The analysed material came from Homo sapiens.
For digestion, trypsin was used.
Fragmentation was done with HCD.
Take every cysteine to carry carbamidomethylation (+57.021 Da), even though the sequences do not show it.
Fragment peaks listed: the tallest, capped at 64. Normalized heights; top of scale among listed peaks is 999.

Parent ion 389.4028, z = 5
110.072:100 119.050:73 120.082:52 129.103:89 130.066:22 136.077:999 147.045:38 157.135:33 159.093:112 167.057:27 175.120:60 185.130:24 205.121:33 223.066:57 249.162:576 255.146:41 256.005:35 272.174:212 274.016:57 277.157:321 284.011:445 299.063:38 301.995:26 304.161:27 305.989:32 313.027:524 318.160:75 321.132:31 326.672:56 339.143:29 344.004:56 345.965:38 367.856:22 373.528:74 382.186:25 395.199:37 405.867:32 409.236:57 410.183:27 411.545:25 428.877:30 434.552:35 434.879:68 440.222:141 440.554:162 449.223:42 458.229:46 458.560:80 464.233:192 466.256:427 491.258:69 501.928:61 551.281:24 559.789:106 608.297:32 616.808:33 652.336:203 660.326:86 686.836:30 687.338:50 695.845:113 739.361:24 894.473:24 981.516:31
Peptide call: YLYLASNHSNKWGHPR [0.99]
Molecular formula: C89H127N27O23; Mass error: +9.1 ppm; Explained intensity: 69%; Bond coverage: 13 of 15; Protein match: Amine oxidase [copper-containing] 3 (AOC3, Q16853); Location: 586-601; Residues whose order the peaks leave open: Y1-L2, N10-K11
Labelled peaks: imm. H = 110.072 | imm. Y = 136.077 | int(LA-28) = 157.135 | imm. W = 159.093 | y1 = 175.120 | int(LA) = 185.130 | y3^2 = 205.121 | a2 = 249.162 | y2-17 = 255.146 | y2 = 272.174 | b2 = 277.157 | y5-17^2 = 318.160 | int(SNH-18) = 321.132 | y5^2 = 326.672 | int(SNH) = 339.143 | y9^3 = 373.528 | y3 = 409.236 | int(ASNH) = 410.183 | y10^3 = 411.545 | b3 = 440.222 | y11^3 = 440.554 | y12^3 = 464.233 | y4 = 466.256 | y8^2 = 491.258 | y13^3 = 501.928 | y9^2 = 559.789 | y10-17^2 = 608.297 | y10^2 = 616.808 | y5 = 652.336 | y11^2 = 660.326 | y12-18^2 = 686.836 | y12-17^2 = 687.338 | y12^2 = 695.845 | y7 = 894.473 | y8 = 981.516